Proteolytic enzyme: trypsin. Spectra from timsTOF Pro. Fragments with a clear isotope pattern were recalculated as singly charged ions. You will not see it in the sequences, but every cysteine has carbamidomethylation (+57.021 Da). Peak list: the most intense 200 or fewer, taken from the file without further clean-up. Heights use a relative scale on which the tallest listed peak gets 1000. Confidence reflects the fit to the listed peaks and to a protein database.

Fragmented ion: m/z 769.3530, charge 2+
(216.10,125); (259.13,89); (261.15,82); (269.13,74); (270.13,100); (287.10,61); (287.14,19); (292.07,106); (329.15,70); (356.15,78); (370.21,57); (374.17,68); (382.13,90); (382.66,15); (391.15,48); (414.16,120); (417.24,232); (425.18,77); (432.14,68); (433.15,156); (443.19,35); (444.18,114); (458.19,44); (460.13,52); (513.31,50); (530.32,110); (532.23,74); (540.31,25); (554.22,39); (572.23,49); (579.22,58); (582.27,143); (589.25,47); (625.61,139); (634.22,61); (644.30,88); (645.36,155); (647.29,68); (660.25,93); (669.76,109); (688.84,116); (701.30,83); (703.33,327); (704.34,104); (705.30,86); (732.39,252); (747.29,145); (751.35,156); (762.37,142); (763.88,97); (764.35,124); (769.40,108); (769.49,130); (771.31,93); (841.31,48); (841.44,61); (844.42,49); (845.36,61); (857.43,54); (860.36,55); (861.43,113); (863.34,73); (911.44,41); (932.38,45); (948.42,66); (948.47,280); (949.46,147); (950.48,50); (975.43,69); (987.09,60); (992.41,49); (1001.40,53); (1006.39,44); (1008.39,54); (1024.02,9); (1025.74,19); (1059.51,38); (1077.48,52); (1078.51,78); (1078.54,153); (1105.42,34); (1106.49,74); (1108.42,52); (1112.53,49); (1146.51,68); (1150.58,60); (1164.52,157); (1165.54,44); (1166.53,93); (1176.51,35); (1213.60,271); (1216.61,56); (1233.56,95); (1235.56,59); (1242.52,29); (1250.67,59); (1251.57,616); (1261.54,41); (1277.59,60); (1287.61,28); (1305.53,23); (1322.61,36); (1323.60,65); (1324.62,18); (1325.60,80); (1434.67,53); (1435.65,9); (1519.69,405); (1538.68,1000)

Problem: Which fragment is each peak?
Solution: y2 +NK at 261.15; y4 +GV at 417.24; y5 +L at 530.32; y6 +D at 645.36; y7 +S at 732.39; y8 +E at 861.43; y9 +S at 948.47; y11 +SE at 1164.52; y12 +S at 1251.57; y13 +A at 1322.61; b2 +NT at 216.10; b3 +A at 287.14; b4 +S at 374.17; b10 at 1008.39; y5-NH3 at 513.31; y8-NH3 at 844.42; y10-H2O at 1059.51; y11-H2O at 1146.51; y12-H2O at 1233.56; y14-H2O++ at 703.33; b3-H2O at 269.13; b4-H2O at 356.15; b5-H2O at 443.19; b5-NH3 at 444.18; b6-H2O at 572.23; b7-NH3 at 660.25; int SSES at 391.15

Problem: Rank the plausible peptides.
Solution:
1) NTASSESESDLGVNK, probability 99%

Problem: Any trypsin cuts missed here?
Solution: No, none.